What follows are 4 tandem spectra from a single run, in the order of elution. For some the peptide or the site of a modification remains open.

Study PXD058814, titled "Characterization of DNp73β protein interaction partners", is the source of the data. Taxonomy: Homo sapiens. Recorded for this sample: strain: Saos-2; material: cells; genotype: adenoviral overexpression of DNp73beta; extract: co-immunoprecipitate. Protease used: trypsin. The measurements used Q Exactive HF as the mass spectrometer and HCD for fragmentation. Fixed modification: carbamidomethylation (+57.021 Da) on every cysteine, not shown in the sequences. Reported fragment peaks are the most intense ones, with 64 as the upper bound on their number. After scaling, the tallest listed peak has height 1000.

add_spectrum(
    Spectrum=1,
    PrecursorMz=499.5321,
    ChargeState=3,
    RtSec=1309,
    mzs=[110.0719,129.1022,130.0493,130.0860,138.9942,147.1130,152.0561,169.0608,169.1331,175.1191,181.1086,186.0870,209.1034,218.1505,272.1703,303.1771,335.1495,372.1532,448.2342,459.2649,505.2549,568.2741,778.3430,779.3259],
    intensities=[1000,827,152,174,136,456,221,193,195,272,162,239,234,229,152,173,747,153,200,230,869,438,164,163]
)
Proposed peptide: QYHCENCGICR [high]
Modified residues: only the fixed ones; Calculated mass: 1495.5755 Da; Precursor mass error: -0.7 ppm
Ion assignments: 110.0719 is imm. H; 175.1191 is y1; 335.1495 is y2; 448.2342 is y3; 505.2549 is y4; 779.3259 is y6

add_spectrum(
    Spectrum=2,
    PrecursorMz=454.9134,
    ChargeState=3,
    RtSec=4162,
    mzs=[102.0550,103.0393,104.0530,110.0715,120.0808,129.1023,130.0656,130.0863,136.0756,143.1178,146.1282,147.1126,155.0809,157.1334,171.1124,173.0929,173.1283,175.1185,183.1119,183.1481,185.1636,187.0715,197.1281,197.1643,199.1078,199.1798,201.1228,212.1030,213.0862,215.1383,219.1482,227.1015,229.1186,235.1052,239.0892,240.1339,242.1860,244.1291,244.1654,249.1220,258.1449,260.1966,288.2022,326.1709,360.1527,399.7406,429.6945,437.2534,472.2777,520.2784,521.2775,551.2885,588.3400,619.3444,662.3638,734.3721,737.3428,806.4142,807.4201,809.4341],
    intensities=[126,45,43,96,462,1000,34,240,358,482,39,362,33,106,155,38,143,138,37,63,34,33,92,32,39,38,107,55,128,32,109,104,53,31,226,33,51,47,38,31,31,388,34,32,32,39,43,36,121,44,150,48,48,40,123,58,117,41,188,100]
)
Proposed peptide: no reliable match

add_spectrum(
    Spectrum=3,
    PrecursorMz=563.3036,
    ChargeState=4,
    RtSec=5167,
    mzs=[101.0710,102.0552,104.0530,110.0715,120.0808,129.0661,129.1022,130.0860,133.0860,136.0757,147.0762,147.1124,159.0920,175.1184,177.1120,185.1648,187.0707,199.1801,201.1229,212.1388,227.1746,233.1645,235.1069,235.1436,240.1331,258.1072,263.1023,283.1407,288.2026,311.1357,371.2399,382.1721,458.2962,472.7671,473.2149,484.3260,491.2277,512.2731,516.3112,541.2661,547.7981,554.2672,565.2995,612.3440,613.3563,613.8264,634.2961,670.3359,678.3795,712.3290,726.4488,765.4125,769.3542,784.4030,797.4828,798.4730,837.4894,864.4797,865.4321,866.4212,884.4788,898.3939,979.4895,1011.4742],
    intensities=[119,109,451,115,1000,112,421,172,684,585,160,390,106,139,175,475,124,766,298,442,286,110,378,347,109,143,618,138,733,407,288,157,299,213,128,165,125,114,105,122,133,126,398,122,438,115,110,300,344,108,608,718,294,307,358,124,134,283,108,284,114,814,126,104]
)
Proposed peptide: VLAGQTLDINMAGEPKPDRPK [high]
Modified residues: none; Calculated mass: 2249.1838 Da; Precursor mass error: +0.7 ppm
Ion assignments: 101.0710 is imm. Q; 102.0552 is imm. E; 104.0530 is imm. M; 129.1022 is y1-H2O; 130.0860 is y1-NH3; 147.1124 is y1; 185.1648 is a2; 512.2731 is y9²⁺; 547.7981 is y10²⁺; 612.3440 is y5; 670.3359 is y12²⁺; 784.4030 is y14²⁺; 837.4894 is y7

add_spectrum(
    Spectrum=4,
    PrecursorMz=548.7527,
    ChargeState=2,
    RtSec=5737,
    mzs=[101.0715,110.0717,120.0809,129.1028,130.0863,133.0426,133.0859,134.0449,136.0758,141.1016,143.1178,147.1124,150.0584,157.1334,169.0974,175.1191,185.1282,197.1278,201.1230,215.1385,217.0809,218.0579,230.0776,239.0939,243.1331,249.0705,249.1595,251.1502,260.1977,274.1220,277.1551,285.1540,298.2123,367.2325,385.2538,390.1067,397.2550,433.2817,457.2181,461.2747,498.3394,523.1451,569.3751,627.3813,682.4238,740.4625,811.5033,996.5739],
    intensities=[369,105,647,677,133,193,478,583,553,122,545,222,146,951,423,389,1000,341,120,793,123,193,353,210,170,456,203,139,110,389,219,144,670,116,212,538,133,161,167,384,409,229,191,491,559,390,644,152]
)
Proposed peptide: ALLYLCGGDD [high]
Modified residues: only the fixed ones; Calculated mass: 1095.4907 Da; Precursor mass error: +0.2 ppm
Ion assignments: 133.0426 is imm. C(cam); 134.0449 is y1; 136.0758 is imm. Y; 157.1334 is a2; 185.1282 is b2; 230.0776 is GGD internal; 249.0705 is y2; 298.2123 is b3; 390.1067 is CGGD internal; 433.2817 is a4; 461.2747 is b4; 523.1451 is y5